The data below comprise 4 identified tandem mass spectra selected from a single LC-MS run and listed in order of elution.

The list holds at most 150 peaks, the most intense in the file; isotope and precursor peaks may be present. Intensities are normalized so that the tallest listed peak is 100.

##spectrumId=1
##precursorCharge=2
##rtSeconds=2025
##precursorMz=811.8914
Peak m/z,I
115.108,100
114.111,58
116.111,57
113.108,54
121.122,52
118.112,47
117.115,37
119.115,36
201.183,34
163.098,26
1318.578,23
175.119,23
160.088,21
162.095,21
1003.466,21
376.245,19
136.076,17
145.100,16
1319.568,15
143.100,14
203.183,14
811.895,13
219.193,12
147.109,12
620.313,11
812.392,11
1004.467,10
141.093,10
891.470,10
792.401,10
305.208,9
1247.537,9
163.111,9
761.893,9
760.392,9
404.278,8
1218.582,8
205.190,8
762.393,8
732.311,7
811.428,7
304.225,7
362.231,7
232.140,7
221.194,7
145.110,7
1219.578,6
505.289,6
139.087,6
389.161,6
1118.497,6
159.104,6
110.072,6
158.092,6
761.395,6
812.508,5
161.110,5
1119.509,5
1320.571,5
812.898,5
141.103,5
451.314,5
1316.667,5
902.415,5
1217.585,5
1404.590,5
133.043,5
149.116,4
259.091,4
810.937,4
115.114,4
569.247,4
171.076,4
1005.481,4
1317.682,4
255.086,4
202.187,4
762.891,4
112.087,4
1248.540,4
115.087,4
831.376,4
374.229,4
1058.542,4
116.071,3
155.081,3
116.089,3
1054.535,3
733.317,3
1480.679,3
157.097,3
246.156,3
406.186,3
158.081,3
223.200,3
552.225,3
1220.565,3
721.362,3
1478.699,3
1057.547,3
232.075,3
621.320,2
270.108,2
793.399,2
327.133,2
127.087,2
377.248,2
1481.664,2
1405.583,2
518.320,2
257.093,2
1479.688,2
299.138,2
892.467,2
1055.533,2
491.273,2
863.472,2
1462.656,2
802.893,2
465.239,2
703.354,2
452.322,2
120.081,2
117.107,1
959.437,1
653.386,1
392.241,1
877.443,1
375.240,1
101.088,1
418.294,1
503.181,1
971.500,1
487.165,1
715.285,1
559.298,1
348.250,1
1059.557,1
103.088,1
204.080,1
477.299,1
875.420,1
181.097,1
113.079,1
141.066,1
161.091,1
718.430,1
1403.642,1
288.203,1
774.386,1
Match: [+304.2054]-AEDTAVYYC[+57.0215]AR
Chance of being right: 99%
Also possible: n/a
Modifications: an iTRAQ 8-plex tag on the N-terminus and carbamidomethylation on C9; Monoisotopic mass: 1621.7713 Da; Share of listed intensity explained: 57%; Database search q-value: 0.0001
Peak labels: tag reporter 115.108 | tag reporter 114.111 | tag reporter 116.111 | tag reporter 113.108 | tag reporter 121.122 | tag reporter 118.112 | tag reporter 117.115 | tag reporter 119.115 | y1 175.119 | y8 1003.466 | b1 376.245 | imm. Y 136.076 | p^2 811.895 | b3 620.313 | p^2 M+1 812.392 | y8 M+1 1004.467 | b6 891.470 | b5 792.401 | y10 1247.537 | y5 732.311 | b2 505.289 | y3-17 389.161 | y9 1118.497 | y1-17 158.092 | y9 M+1 1119.509 | p^2 M+2 812.898 | y7 902.415 | b8 1217.585 | imm. C(cam) 133.043 | tag reporter 115.114 | y4 569.247 | imm. R-17 112.087 | y10 M+1 1248.540 | y6 831.376 | b7 1054.535 | y5 M+1 733.317 | y2 246.156 | y3 406.186 | y4-17 552.225 | b4 721.362 | b3 M+1 621.320 | b5 M+1 793.399 | b1 M+1 377.248 | b6 M+1 892.467 | b7 M+1 1055.533 | a6 863.472 | p-18^2 802.893 | b4-18 703.354 | tag reporter 117.107 | internal-YYC[+57.0215] 487.165 | y5-17 715.285 | a1 348.250 | a2 477.299 | b5-18 774.386

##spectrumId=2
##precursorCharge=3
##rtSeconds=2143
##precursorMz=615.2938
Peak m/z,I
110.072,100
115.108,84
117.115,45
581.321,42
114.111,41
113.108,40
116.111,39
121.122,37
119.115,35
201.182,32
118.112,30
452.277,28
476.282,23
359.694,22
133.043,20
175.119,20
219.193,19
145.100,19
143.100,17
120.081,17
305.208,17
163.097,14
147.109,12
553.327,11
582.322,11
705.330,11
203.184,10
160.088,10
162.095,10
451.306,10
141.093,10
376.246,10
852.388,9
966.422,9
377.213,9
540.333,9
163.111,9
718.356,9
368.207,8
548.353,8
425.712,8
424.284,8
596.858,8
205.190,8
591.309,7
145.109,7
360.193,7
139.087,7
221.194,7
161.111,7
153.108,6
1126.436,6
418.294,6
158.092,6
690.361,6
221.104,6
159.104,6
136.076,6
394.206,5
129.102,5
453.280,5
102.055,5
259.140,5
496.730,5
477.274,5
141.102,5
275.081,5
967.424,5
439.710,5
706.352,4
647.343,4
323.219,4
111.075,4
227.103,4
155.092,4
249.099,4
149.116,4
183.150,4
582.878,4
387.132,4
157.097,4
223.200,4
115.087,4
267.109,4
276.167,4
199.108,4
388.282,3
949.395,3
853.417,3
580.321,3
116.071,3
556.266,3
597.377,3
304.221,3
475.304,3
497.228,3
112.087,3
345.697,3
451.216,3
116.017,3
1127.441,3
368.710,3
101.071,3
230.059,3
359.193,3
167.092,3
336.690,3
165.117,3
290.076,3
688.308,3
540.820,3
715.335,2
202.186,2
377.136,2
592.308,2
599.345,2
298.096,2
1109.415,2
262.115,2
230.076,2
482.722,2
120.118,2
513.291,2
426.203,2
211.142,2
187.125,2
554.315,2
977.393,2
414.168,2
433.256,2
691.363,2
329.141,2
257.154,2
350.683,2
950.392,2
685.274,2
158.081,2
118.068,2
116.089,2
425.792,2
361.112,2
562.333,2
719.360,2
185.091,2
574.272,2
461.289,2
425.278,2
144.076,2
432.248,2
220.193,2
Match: [+304.2054]-FEHC[+57.0215]NFNDVTTR
Chance of being right: 99%
Also possible: n/a
Modifications: an iTRAQ 8-plex tag on the N-terminus and carbamidomethylation on C4; Monoisotopic mass: 1842.8626 Da; Share of listed intensity explained: 54%; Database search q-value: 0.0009; Source protein: CD59 glycoprotein (CD59, P13987); Residues: 67-78
Peak labels: imm. H 110.072 | tag reporter 115.108 | tag reporter 117.115 | b2 581.321 | tag reporter 114.111 | tag reporter 113.108 | tag reporter 116.111 | tag reporter 121.122 | tag reporter 119.115 | tag reporter 118.112 | b1 452.277 | y4 476.282 | b3^2 359.694 | imm. C(cam) 133.043 | y1 175.119 | a2 553.327 | b2 M+1 582.322 | y3 377.213 | a1 424.284 | y5 591.309 | b3^2 M+1 360.193 | y1-17 158.092 | b1 M+1 453.280 | imm. E 102.055 | y2-17 259.140 | b5^2 496.730 | b4^2 439.710 | imm. H M+1 111.075 | y2 276.167 | b5^2 M+1 497.228 | imm. R-17 112.087 | y5 M+1 592.308 | tag reporter 120.118

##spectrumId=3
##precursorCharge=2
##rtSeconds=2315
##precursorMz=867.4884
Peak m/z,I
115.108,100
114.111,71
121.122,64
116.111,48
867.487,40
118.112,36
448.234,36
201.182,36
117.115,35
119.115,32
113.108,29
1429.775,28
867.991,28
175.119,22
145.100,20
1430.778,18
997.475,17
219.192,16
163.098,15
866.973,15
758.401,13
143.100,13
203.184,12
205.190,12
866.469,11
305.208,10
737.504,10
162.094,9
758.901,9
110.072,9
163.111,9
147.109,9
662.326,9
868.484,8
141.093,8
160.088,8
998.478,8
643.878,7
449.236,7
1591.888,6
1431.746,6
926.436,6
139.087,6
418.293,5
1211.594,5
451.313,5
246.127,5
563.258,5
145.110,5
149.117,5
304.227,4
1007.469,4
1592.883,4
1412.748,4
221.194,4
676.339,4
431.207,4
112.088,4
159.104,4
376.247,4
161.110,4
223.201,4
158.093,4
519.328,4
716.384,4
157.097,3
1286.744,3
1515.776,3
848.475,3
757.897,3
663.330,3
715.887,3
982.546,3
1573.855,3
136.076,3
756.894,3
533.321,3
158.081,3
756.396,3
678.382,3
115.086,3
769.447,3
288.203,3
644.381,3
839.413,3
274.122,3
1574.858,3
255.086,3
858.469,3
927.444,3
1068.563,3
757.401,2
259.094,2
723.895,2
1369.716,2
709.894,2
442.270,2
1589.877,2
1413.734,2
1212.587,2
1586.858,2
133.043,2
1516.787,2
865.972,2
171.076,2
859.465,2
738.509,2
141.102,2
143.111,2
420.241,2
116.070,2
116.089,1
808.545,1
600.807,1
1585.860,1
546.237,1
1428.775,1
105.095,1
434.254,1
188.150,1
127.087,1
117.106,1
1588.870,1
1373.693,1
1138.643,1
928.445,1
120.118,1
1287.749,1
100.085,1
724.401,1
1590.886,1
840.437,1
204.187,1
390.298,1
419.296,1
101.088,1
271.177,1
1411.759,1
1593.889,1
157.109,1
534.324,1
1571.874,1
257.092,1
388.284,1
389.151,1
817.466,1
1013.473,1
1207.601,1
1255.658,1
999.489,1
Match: [+304.2054]-K[+304.2054]ASYLDC[+57.0215]IR
Chance of being right: 99%
Also possible: n/a
Modifications: an iTRAQ 8-plex tag on the N-terminus, an iTRAQ 8-plex tag on K1 and carbamidomethylation on C7; Monoisotopic mass: 1732.9755 Da; Share of listed intensity explained: 60%; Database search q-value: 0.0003; Source protein: Serotransferrin (TF, P02787); Residues: 61-69
Peak labels: tag reporter 115.108 | tag reporter 114.111 | tag reporter 121.122 | tag reporter 116.111 | p^2 867.487 | tag reporter 118.112 | y3 448.234 | tag reporter 117.115 | tag reporter 119.115 | tag reporter 113.108 | b7-17 1429.775 | p^2 M+1 867.991 | y1 175.119 | b7-17 M+1 1430.778 | y8 997.475 | b1 737.504 | y8 M+1 998.478 | b6^2 643.878 | y3 M+1 449.236 | y7 926.436 | y4 563.258 | y5 676.339 | y3-17 431.207 | imm. R-17 112.088 | y1-17 158.093 | b6 1286.744 | imm. Y 136.076 | y2 288.203 | b6^2 M+1 644.381 | y6 839.413 | y7 M+1 927.444 | b7^2 723.895 | imm. C(cam) 133.043 | b1 M+1 738.509 | b2 808.545 | y4-17 546.237 | b7-18 1428.775 | tag reporter 117.106 | y7 M+2 928.445 | tag reporter 120.118 | b6 M+1 1287.749 | b7^2 M+1 724.401 | y2-17 271.177 | y1-18 157.109 | internal-LDC[+57.0215] 389.151 | y8 M+2 999.489

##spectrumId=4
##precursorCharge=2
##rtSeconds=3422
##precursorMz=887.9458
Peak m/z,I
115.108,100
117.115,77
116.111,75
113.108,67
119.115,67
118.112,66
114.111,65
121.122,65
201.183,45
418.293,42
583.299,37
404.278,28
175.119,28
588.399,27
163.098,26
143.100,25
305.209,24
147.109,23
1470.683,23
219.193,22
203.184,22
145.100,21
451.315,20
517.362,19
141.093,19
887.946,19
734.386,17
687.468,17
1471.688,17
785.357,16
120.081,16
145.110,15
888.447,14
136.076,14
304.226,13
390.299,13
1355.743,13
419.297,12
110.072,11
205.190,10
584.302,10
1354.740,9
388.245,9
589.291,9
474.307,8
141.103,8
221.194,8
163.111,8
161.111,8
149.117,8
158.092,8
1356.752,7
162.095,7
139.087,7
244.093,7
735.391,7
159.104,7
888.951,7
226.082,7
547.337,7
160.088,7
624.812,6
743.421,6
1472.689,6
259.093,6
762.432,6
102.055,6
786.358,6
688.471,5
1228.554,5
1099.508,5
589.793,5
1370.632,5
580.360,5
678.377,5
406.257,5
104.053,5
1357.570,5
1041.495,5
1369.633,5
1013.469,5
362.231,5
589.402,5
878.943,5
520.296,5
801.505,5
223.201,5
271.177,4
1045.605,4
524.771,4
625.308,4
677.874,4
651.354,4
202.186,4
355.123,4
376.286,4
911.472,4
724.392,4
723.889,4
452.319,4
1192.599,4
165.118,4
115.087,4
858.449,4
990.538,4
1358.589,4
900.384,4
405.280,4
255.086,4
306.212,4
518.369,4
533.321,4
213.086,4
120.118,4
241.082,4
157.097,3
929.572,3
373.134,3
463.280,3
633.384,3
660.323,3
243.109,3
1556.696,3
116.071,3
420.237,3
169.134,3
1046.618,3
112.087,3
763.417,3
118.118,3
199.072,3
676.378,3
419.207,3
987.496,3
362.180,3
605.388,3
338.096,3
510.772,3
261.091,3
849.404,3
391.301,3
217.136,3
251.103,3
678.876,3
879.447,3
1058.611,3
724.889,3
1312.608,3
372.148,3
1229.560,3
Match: [+304.2054]-TGGLEIDSDFGGFR
Chance of being right: 90%
Also possible: n/a
Modifications: an iTRAQ 8-plex tag on the N-terminus; Monoisotopic mass: 1773.8840 Da; Share of listed intensity explained: 46%; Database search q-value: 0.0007; Source protein: Apoptosis-inducing factor 1, mitochondrial (AIFM1, O95831); Residues: 409-422
Peak labels: tag reporter 115.108 | tag reporter 117.115 | tag reporter 116.111 | tag reporter 113.108 | tag reporter 119.115 | tag reporter 118.112 | tag reporter 114.111 | tag reporter 121.122 | y5 583.299 | y1 175.119 | p^2 887.946 | y7 785.357 | p^2 M+1 888.447 | y5 M+1 584.302 | y1-17 158.092 | p^2 M+2 888.951 | b5 762.432 | imm. E 102.055 | y7 M+1 786.358 | y13 M+1 1370.632 | b1 406.257 | y13 1369.633 | y9 1013.469 | p-18^2 878.943 | b3 520.296 | b9 1192.599 | b7 990.538 | y8 900.384 | tag reporter 120.118 | b2 463.280 | b4 633.384 | imm. R-17 112.087 | tag reporter 118.118 | y4-17 419.207 | y3-17 362.180 | a4 605.388 | p-18^2 M+1 879.447 | y12 1312.608
Likely co-fragmented peptide: [+304.2054]-VLAVNQENEQLMEDYEK[+304.2054], charge 3, m/z 887.46; its peaks: y1 451.315 | b2 517.362 | y2 580.360 | b3 588.399 | b4 687.468 | y3 743.421 | y4 858.449 | b6 929.572 | y5 987.496 | b7 1058.611

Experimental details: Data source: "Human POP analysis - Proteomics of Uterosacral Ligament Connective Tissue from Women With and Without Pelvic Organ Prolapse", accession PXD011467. The sample is from Homo sapiens. The study looks for proteins that differ in uterosacral ligament connective tissue between women with pelvic organ prolapse and control women. Tissue from four prolapse patients and four controls was labelled with iTRAQ, and the labelled samples were pooled and analysed together; candidates were checked by western blot. Recorded for this sample: material: uterosacral ligament connective tissue. The peptides come from proteins digested with trypsin. Analysis was carried out on Q Exactive.